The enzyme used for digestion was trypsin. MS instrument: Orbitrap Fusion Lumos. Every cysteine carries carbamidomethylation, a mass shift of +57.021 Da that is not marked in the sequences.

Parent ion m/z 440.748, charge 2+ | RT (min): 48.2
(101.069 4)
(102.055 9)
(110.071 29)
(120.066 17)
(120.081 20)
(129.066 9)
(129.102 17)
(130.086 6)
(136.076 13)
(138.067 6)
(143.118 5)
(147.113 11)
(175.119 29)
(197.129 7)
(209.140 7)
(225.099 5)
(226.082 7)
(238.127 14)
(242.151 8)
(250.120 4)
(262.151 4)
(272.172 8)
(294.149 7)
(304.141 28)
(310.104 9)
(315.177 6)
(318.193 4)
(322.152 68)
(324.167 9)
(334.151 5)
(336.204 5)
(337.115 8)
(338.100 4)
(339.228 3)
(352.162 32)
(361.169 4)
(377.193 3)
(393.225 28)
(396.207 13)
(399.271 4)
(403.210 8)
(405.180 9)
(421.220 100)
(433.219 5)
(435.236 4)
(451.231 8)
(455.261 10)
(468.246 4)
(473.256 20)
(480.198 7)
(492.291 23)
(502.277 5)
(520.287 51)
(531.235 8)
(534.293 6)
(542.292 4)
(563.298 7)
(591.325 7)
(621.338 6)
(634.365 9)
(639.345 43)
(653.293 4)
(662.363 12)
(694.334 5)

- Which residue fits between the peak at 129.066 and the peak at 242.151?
  Delta = 113.085; match: leucine or isoleucine (L/I) (residue mass 113.084).

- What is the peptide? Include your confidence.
  AGLPSHVVT
Probability correct: 0.99

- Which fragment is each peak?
  102.06 y1-H2O, 110.07 Imm-H, 120.07 y1, 129.07 b2, 242.15 b3, 455.26 y4, 542.29 y5, 563.30 b6, 621.34 y6-H2O, 634.37 a7, 639.35 y6, 662.36 b7

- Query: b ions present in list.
  b2, b3, b6 and b7.

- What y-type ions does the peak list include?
  y1, y4, y5 and y6.

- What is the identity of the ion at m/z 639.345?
  Peak m/z 639.345 -> y6: the last 6 residues (PSHVVT), charge 1+.